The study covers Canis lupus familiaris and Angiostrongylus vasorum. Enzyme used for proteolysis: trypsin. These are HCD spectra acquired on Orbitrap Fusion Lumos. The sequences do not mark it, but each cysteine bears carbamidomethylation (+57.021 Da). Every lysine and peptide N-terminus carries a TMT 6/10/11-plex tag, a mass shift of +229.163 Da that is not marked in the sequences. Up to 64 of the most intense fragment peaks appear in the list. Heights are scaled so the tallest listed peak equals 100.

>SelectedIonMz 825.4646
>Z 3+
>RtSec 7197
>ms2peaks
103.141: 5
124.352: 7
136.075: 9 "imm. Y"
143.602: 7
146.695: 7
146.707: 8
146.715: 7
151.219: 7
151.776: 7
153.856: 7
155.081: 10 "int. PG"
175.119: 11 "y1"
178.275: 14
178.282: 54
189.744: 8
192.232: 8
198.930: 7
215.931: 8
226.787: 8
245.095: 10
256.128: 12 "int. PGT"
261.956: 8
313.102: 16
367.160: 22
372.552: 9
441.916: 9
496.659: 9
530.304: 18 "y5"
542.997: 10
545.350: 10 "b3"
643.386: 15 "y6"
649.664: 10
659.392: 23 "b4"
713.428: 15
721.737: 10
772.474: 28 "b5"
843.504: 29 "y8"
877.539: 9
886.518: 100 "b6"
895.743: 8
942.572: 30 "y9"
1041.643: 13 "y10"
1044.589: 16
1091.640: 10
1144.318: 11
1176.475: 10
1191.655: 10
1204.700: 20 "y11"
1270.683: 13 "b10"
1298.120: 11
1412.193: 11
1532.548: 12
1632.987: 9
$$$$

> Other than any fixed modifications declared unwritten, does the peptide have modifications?
No modifications to list.

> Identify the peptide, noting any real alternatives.
TLTNLNPGTEYVVSIIALNGR - high

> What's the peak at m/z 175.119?
The annotation at m/z 175.119 is y1, which stands for the last residue (R), charge 1+.

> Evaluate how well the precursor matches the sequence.
The calculated value is m/z 825.4654, and the resulting error is -1.0 ppm.